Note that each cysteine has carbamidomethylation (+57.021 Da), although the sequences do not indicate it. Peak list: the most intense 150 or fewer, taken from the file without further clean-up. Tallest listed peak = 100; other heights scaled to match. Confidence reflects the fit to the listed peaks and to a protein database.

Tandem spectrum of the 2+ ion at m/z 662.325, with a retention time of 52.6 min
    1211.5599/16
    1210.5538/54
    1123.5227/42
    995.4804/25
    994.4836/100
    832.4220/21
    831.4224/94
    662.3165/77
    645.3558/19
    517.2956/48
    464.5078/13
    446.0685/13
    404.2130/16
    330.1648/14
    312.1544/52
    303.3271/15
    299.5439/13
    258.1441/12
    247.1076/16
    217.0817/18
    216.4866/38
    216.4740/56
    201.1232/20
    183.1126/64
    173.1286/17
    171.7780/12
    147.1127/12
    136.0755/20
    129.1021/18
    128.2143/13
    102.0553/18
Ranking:
#1 LSEYGEQLQEK, probability 99%
Formula: C57H90N14O22 | Theoretical neutral mass: 1322.6354 Da | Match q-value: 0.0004
Peak annotations: y8 994.4836, y7 831.4224, b2-18 183.1126, y10 1210.5538, b3-18 312.1544, y4 517.2956, y9 1123.5227, y8 13C 995.4804, y7 13C 832.4220, imm Y 136.0755, b2 201.1232, y5 645.3558, imm E 102.0553, y1-18 129.1021, internal SE 217.0817, a2 173.1286, y3 404.2130, y10 13C 1211.5599, b3 330.1648, y1 147.1127, y2-18 258.1441

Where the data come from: The sample: organism: microbial mat metagenome (Epsilon- and Gammaproteobacteria); material: filamentous microbial biofilm; setting: shallow-water marine gas vent, about 3 m depth; extract: total protein, Laemmli buffer and urea, in-gel trypsin digest; method: label-free nanoLC-MS/MS, C18, Q Exactive HF, data-dependent acquisition. Proteolysis was carried out with trypsin.